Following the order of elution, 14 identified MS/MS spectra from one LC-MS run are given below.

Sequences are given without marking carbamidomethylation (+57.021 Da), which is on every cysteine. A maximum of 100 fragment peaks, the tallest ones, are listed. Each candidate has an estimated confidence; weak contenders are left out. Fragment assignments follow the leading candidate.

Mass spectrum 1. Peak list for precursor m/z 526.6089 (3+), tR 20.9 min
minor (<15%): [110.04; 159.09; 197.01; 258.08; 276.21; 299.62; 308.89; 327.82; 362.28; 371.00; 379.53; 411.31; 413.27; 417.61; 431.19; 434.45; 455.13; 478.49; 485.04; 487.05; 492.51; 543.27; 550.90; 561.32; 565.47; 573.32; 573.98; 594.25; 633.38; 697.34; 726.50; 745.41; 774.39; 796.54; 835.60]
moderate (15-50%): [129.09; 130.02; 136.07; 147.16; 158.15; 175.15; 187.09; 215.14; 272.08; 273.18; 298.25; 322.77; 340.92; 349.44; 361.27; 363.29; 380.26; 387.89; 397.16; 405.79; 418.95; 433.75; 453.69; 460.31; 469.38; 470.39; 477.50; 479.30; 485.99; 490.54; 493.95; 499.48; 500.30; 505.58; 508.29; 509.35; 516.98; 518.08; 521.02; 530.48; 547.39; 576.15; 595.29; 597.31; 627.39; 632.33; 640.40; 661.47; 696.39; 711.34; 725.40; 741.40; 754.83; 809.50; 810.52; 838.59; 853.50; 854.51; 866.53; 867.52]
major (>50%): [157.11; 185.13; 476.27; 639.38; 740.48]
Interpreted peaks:
  175.15 y(1)
  361.27 y(3)
  476.27 y(4)
  639.38 y(5)
  740.48 y(6)
  371.00 y(6)^2
  853.50 y(7)
  327.82 b(5)^2
  363.29 b(6)^2
  838.59 b(7)
  157.11 y(1)-18
  508.29 b(4)-18
  725.40 b(6) or y(12)^2
  110.04 immonium H
  136.07 immonium Y
  640.40 y(5) isotope
  741.40 y(6) isotope
  854.51 y(7) isotope
Sequence: KHLM[Oxidation]QALTYDVSR
Estimated confidence: 0.99
Intensity explained: 31% | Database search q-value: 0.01 | Taxon: Toxoplasma gondii

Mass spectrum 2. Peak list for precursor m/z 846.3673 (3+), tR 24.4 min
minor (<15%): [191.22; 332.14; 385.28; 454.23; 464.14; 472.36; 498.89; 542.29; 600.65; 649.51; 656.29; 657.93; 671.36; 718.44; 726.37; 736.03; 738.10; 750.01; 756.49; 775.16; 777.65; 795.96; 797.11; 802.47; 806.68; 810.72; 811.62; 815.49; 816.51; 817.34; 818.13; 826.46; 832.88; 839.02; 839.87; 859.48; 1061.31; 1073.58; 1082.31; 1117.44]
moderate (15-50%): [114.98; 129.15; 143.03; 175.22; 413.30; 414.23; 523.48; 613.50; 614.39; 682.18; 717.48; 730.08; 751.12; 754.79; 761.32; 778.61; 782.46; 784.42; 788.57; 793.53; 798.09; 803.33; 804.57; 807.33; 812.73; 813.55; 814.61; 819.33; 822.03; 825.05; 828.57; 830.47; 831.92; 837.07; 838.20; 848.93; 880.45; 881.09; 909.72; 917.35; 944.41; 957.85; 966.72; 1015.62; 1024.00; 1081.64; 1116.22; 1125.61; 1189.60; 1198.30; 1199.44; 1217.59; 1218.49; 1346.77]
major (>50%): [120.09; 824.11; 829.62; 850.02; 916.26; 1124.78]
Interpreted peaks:
  413.30 y(3)
  542.29 y(4)
  829.62 y(7)
  944.41 y(8)
  1073.58 y(9)
  1217.59 y(11)
  738.10 y(13)^2
  824.11 y(15)^2
  880.45 y(16)^2
  916.26 y(17)^2
  966.72 y(18)^2
  1124.78 y(21)^2
  1198.30 y(22)^2
  143.03 b(2)
  129.15 y(1)-18
  761.32 b(8)-17
  120.09 immonium F
  830.47 y(7) isotope
Sequence: AAFSDNTAIGDKEGSEDSEAEHEK
Estimated confidence: 0.99
Intensity explained: 29% | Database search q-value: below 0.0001 | Taxon: Toxoplasma gondii

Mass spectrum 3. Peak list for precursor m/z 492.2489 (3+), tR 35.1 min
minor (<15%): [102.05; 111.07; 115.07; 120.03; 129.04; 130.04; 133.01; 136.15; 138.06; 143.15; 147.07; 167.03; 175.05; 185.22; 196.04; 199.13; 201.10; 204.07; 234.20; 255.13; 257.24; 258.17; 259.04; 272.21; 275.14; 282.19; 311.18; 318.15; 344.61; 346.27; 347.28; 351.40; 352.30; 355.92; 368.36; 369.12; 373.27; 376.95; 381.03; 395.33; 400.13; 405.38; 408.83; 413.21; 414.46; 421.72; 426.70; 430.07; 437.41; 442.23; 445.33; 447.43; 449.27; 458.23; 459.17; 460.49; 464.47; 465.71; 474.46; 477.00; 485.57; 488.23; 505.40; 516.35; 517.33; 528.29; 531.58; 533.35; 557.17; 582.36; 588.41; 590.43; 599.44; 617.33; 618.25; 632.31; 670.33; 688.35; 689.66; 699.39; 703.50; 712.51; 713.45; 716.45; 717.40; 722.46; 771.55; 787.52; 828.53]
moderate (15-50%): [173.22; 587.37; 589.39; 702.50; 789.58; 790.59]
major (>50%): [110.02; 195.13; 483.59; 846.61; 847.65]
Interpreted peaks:
  147.07 y(1)
  275.14 y(2)
  346.27 y(3)
  445.33 y(4)
  516.35 y(5)
  587.37 y(6)
  716.45 y(7)
  787.52 y(8)
  201.10 b(2)
  617.33 b(7)
  688.35 b(8)
  528.29 b(6)-18
  173.22 a(2)
  589.39 a(7)
  517.33 y(5) isotope
  588.41 y(6) isotope
  717.40 y(7) isotope
Sequence: SLCAGGAAAEAAVAQK
Estimated confidence: 0.90
Intensity explained: 17% | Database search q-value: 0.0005 | Taxon: Toxoplasma gondii

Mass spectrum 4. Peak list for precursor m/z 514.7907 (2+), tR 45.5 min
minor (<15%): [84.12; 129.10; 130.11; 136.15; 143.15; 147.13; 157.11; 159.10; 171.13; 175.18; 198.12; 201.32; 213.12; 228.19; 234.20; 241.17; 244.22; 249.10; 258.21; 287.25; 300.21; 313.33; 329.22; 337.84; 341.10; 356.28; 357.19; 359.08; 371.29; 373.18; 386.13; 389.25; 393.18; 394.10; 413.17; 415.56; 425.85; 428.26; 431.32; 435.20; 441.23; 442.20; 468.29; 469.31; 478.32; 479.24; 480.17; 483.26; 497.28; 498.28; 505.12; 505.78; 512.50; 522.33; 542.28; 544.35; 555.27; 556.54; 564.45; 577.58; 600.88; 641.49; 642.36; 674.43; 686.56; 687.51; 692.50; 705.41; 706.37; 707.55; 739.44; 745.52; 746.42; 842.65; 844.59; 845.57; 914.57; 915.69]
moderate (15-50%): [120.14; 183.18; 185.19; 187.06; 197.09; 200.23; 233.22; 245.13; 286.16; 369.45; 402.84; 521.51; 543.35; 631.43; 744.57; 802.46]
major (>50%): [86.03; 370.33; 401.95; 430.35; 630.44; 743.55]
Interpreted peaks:
  175.18 y(1)
  373.18 y(3)
  430.35 y(4)
  543.35 y(5)
  630.44 y(6)
  743.55 y(7)
  842.65 y(8)
  187.06 b(2)
  286.16 b(3)
  157.11 y(1)-18
  356.28 y(3)-17
  468.29 b(5)-18
  159.10 a(2)
  258.21 a(3) or y(2)-18
  505.78 p-18^2
  86.03 immonium L/I
  431.32 y(4) isotope
  544.35 y(5) isotope
  631.43 y(6) isotope
  744.57 y(7) isotope
Sequence: DAVISIGPTR
Estimated confidence: 0.99
Intensity explained: 37% | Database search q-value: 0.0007 | Taxon: Toxoplasma gondii

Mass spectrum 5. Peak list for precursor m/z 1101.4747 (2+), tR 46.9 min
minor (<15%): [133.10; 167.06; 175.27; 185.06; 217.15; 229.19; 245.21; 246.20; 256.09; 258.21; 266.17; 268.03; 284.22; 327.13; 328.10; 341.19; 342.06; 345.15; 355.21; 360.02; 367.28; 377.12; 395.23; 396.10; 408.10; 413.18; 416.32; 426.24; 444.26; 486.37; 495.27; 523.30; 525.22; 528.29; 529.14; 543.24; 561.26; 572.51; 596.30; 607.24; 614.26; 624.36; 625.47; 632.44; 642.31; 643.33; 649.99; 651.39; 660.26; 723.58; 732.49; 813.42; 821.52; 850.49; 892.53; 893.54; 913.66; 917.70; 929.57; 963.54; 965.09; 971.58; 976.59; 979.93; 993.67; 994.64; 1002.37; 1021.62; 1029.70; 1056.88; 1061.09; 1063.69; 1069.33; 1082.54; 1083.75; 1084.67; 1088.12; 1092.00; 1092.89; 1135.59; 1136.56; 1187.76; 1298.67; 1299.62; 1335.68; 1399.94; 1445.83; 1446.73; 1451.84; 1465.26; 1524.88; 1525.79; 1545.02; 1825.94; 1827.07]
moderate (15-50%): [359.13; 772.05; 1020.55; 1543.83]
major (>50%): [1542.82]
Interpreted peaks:
  175.27 y(1)
  246.20 y(2)
  444.26 y(4)
  572.51 y(5)
  732.49 y(6)
  892.53 y(7)
  963.54 y(8)
  1020.55 y(9)
  1135.59 y(10)
  1298.67 y(11)
  649.99 y(11)^2
  1445.83 y(12)
  723.58 y(12)^2
  1542.82 y(13)
  772.05 y(13)^2
  821.52 y(14)^2
  1825.94 y(16)
  913.66 y(16)^2
  993.67 y(17)^2
  217.15 b(2)
  377.12 b(3)
  561.26 b(5)
  660.26 b(6)
  229.19 y(2)-17
  426.24 y(4)-18
  1525.79 y(13)-17
  359.13 b(3)-18
  543.24 b(5)-18
  642.31 b(6)-18
  632.44 a(6)
  360.02 b(3)-18 isotope
  1021.62 y(9) isotope
  1136.56 y(10) isotope
  1299.62 y(11) isotope
  1446.73 y(12) isotope
  1543.83 y(13) isotope
  1827.07 y(16) isotope
Sequence: ESCPSVPFYDGACCKPTAR
Estimated confidence: 0.99
Intensity explained: 65% | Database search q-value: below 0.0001 | Taxon: Toxoplasma gondii

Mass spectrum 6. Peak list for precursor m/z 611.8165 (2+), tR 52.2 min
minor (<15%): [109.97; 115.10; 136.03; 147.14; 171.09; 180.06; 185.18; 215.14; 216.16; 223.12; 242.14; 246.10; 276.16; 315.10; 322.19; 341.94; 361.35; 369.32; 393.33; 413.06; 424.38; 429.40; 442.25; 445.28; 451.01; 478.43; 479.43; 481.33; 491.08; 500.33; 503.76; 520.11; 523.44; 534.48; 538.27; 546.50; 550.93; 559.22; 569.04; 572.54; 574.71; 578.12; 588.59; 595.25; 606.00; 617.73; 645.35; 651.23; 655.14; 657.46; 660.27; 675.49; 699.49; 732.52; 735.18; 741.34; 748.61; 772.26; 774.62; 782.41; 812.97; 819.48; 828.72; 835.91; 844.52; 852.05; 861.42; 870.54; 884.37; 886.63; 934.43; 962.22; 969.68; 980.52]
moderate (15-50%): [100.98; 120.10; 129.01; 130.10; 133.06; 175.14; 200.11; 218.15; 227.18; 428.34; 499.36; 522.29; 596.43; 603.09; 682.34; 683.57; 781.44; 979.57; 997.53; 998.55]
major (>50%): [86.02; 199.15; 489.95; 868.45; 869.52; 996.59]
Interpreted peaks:
  175.14 y(1)
  322.19 y(2)
  393.33 y(3)
  522.29 y(4)
  682.34 y(5)
  781.44 y(6)
  868.45 y(7)
  996.59 y(8)
  227.18 b(2)
  442.25 b(4)
  489.95 y(8)-18^2
  424.38 b(4)-18
  199.15 a(2)
  603.09 p-18^2
  120.10 immonium F
  523.44 y(4) isotope
  869.52 y(7) isotope
  997.53 y(8) isotope
Sequence: LIQSVCEAFR
Estimated confidence: 0.99
Intensity explained: 38% | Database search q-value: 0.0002 | Taxon: Toxoplasma gondii

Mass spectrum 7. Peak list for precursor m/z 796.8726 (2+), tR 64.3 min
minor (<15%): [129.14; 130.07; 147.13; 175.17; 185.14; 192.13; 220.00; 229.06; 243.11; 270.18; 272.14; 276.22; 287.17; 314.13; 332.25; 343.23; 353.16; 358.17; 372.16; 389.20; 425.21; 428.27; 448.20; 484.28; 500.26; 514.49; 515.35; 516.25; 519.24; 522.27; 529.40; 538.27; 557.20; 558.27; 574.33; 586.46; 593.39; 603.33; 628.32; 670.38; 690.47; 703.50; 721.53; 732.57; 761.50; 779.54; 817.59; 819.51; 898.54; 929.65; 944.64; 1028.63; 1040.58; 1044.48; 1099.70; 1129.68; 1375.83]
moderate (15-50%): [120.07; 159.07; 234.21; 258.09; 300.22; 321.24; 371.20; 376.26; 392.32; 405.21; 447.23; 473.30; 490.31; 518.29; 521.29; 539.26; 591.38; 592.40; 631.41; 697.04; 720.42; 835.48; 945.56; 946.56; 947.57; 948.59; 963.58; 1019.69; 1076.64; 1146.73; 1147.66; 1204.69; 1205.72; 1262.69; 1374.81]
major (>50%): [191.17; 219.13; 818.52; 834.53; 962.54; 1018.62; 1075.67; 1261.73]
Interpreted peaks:
  175.17 y(1)
  276.22 y(2)
  405.21 y(3)
  591.38 y(4)
  690.47 y(5)
  761.50 y(6)
  818.52 y(7)
  947.57 y(8)
  1018.62 y(9)
  1204.69 y(10)
  732.57 y(13)^2
  389.20 b(4)
  574.33 y(4)-17
  270.18 b(3)-18
  371.20 b(4)-18
  557.20 b(5)-18
  628.32 b(6)-18
  159.07 immonium W
  372.16 b(4)-18 isotope
  819.51 y(7) isotope
  948.59 y(8) isotope
  1019.69 y(9) isotope
  1205.72 y(10) isotope
Sequence: ETGTWAEGAVWETR
Estimated confidence: 0.98
Intensity explained: 23% | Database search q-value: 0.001 | Taxon: Toxoplasma gondii

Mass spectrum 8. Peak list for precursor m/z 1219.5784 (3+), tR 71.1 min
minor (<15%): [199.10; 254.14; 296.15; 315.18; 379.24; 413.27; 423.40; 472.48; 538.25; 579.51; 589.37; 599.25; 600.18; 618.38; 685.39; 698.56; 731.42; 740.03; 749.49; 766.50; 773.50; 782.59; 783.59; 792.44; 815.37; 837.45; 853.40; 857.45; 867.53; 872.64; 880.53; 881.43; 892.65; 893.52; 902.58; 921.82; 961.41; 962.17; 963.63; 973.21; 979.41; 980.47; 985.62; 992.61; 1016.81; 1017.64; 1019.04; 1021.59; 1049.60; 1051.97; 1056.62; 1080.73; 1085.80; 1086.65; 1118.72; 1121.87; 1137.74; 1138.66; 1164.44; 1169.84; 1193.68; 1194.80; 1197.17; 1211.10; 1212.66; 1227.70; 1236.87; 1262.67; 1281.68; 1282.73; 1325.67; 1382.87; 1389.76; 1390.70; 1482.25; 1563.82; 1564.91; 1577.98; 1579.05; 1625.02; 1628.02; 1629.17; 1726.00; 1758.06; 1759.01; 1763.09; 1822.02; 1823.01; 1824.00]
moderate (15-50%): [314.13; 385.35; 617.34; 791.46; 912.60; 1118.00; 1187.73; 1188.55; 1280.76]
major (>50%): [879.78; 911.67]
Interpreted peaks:
  379.24 y(3)
  791.46 y(7)
  892.65 y(8)
  1193.68 y(11)
  1577.98 y(15)
  980.47 b(10)
  698.56 b(14)^2
  1625.02 b(16)
  1482.25 b(30)^2
  773.50 y(7)-18
  199.10 b(2)-17
  963.63 b(10)-17
  1049.60 b(11)-18
  1280.76 y(12) or b(13)
  792.44 y(7) isotope
  893.52 y(8) isotope
  1194.80 y(11) isotope
  1579.05 y(15) isotope
Sequence: QSEALGSVHASNVDTQPSSPSPSLSLTSTPEADGFR
Estimated confidence: 0.90
Intensity explained: 15% | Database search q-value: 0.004 | Taxon: Toxoplasma gondii

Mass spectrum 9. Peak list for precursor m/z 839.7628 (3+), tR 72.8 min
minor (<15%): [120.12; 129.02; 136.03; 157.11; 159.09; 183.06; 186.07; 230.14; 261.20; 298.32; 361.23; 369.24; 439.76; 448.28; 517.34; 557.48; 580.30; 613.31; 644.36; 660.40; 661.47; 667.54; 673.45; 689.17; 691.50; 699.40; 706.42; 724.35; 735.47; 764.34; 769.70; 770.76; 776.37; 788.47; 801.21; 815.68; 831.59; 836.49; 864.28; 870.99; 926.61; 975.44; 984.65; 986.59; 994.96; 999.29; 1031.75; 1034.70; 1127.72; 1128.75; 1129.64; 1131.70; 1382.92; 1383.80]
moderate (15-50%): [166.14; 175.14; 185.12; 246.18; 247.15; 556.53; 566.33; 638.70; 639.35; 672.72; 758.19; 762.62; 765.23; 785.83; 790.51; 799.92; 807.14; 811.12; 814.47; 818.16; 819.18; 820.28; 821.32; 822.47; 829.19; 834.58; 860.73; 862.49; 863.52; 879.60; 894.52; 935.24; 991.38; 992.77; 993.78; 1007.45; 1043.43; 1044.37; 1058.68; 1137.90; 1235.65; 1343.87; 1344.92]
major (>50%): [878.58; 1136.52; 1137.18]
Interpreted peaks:
  175.14 y(1)
  246.18 y(2)
  361.23 y(3)
  660.40 y(6)
  788.47 y(7)
  1131.70 y(10)
  1343.87 y(12)
  672.72 y(12)^2
  765.23 y(14)^2
  829.19 y(15)^2
  878.58 y(16)^2
  935.24 y(17)^2
  992.77 y(18)^2
  1043.43 y(19)^2
  157.11 y(1)-18
  1136.52 b(20)^2 or y(20)^2
  159.09 immonium W
  1344.92 y(12) isotope
Sequence: VM[Oxidation]WTDLVQGKPDVEDKLSVDAR
Estimated confidence: 0.98
Intensity explained: 28% | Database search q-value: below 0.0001 | Taxon: Toxoplasma gondii

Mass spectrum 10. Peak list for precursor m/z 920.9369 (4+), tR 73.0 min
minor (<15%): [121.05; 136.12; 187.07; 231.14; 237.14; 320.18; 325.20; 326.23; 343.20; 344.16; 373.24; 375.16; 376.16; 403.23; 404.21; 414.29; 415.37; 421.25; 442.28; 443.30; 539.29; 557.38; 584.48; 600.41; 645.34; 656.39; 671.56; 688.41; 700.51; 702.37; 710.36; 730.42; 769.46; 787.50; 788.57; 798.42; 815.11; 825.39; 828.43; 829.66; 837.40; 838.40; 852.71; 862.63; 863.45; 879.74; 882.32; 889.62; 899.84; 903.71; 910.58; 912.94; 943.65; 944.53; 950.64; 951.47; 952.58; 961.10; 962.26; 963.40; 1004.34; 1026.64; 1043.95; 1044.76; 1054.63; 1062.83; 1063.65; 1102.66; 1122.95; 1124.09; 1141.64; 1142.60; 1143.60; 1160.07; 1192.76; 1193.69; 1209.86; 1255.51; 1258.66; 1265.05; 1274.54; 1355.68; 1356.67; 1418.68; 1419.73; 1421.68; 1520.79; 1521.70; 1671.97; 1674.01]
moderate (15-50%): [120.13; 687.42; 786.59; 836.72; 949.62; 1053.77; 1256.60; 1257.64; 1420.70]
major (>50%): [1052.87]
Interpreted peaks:
  373.24 y(3)
  600.41 y(5)
  687.42 y(6)
  786.59 y(7)
  949.62 y(8)
  961.10 y(18)^2
  700.51 b(6)
  828.43 b(7)
  1141.64 b(10)
  769.46 y(7)-17
  120.13 immonium F
  136.12 immonium Y
  688.41 y(6) isotope
  787.50 y(7) isotope
  950.64 y(8) isotope
  1142.60 b(10) isotope
Sequence: AEELKEQPESFEGGDGGEGVEGATNTLYVSNLPTR
Estimated confidence: 0.90
Intensity explained: 20% | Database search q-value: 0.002 | Taxon: Toxoplasma gondii

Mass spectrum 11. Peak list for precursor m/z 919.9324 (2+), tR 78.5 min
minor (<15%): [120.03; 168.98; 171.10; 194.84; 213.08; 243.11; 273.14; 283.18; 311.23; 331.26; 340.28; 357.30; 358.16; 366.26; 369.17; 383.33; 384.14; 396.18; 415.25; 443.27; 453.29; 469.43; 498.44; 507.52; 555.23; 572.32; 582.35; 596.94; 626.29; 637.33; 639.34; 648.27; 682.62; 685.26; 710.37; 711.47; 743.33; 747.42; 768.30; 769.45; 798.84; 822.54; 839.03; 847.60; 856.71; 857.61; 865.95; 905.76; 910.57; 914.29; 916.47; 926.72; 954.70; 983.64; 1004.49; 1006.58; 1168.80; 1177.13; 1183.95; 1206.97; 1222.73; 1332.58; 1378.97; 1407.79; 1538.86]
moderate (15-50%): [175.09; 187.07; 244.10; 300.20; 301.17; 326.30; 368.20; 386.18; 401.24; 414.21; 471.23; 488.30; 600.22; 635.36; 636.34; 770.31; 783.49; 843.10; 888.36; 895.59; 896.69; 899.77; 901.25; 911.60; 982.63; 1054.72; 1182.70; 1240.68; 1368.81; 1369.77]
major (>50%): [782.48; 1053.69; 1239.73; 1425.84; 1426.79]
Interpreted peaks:
  175.09 y(1)
  401.24 y(3)
  488.30 y(4)
  635.36 y(5)
  782.48 y(6)
  895.59 y(7)
  982.63 y(8)
  1053.69 y(9)
  1182.70 y(10)
  1239.73 y(11)
  1368.81 y(12)
  1425.84 y(13)
  1538.86 y(14)
  301.17 b(4)
  414.21 b(5)
  471.23 b(6)
  600.22 b(7)
  857.61 b(10)
  383.33 y(3)-18
  1407.79 y(13)-18
  283.18 b(4)-18
  453.29 b(6)-18
  582.35 b(7)-18
  639.34 b(8)-18
  273.14 a(4)
  443.27 a(6)
  572.32 a(7)
  783.49 y(6) isotope
  983.64 y(8) isotope
  1054.72 y(9) isotope
  1240.68 y(11) isotope
  1369.77 y(12) isotope
  1426.79 y(13) isotope
Sequence: GGGELGEGEASLFFSPER
Estimated confidence: 0.99
Intensity explained: 56% | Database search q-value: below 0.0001 | Taxon: Toxoplasma gondii

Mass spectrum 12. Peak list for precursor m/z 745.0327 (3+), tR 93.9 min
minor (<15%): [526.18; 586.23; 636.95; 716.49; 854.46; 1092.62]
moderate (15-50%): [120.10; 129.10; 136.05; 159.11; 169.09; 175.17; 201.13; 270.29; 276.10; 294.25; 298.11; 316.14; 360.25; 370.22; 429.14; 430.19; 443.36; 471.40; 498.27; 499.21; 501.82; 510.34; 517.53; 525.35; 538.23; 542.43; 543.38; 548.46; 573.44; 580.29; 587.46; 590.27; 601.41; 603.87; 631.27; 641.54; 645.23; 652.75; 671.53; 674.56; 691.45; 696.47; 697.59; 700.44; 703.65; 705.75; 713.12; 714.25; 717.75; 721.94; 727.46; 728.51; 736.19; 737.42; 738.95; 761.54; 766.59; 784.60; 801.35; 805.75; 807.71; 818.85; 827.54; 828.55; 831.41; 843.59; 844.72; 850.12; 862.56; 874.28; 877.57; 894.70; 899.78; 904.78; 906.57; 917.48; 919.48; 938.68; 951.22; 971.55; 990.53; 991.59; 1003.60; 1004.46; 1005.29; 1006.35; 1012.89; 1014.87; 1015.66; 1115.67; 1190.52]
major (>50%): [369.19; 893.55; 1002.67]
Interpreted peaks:
  175.17 y(1)
  430.19 y(4)
  543.38 y(5)
  674.56 y(6)
  761.54 y(7)
  990.53 y(9)
  603.87 y(11)^2
  652.75 y(12)^2
  201.13 b(2)
  316.14 b(3)
  542.43 b(5)
  298.11 b(3)-18
  893.55 b(16)-18^2
  700.44 a(6)
  159.11 immonium W
  991.59 y(9) isotope
Sequence: VTDLLWSDPTDNDSMLGVVR
Estimated confidence: 0.99
Intensity explained: 19% | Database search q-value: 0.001 | Taxon: Toxoplasma gondii

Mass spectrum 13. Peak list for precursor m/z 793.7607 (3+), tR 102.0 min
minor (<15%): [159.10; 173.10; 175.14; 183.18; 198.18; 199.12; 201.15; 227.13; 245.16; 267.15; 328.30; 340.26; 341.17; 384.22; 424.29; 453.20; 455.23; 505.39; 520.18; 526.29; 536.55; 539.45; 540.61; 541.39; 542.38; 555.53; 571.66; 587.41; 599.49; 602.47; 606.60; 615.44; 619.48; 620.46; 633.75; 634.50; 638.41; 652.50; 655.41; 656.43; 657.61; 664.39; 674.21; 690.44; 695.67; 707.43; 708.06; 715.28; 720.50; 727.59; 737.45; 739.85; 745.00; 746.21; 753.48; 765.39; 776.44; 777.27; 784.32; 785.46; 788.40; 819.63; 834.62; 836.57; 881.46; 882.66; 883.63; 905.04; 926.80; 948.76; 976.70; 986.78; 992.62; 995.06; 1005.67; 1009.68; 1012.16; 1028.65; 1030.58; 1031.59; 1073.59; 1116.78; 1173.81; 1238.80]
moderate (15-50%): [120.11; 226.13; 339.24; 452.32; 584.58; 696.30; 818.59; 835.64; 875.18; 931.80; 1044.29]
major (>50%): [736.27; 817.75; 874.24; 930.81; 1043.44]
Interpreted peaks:
  175.14 y(1)
  655.41 y(6)
  328.30 y(6)^2
  1009.68 y(10)
  505.39 y(10)^2
  540.61 y(11)^2
  584.58 y(12)^2
  633.75 y(13)^2
  707.43 y(14)^2
  736.27 y(15)^2
  817.75 y(16)^2
  874.24 y(17)^2
  930.81 y(18)^2
  1043.44 y(20)^2
  695.67 y(20)^3
  1116.78 y(21)^2
  745.00 y(21)^3
  520.18 b(4)
  267.15 a(2)
  120.11 immonium F
  656.43 y(6) isotope
Sequence: FFPQIIYGFVSAPAADLRGPGR
Estimated confidence: 0.99
Intensity explained: 45% | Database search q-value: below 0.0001 | Taxon: Toxoplasma gondii

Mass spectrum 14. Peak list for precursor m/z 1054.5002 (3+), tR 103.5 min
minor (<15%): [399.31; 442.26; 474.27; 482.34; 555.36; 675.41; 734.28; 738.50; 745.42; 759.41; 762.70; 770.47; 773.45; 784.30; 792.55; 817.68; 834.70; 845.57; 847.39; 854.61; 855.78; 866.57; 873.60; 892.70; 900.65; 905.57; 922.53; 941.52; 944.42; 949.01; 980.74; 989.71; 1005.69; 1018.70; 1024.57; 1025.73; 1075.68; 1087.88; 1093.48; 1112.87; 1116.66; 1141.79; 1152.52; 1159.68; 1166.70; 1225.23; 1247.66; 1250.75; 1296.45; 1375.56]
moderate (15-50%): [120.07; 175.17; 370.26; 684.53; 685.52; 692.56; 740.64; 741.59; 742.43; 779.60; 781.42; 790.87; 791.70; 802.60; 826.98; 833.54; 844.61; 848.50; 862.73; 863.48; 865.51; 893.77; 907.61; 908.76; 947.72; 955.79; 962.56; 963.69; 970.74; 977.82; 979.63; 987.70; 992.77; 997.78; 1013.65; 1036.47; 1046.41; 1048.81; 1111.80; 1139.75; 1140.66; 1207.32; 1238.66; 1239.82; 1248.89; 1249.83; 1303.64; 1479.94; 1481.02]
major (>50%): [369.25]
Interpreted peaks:
  175.17 y(1)
  369.25 y(3)
  482.34 y(4)
  692.56 y(6)
  779.60 y(7)
  892.70 y(8)
  979.63 y(9)
  1139.75 y(10)
  1238.66 y(11)
  1479.94 y(14)
  740.64 y(14)^2
  1036.47 y(19)^2
  734.28 b(7)
  863.48 b(8)
  399.31 b(4)-18
  944.42 b(9)-18
  1303.64 b(12)-18
  1048.81 p-18^3
  120.07 immonium F
  370.26 y(3) isotope
  980.74 y(9) isotope
  1140.66 y(10) isotope
  1239.82 y(11) isotope
  1481.02 y(14) isotope
Sequence: EESASDDEVEETLFTPGSVCSISPLLPPR
Estimated confidence: 0.99
Intensity explained: 34% | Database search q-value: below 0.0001 | Taxon: Toxoplasma gondii

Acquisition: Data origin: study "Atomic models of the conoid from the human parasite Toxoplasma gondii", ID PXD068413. Sample species: Toxoplasma gondii. The protease used was trypsin. Instrument for these spectra: Orbitrap Eclipse. Fragment m/z values are accurate only to about 0.5.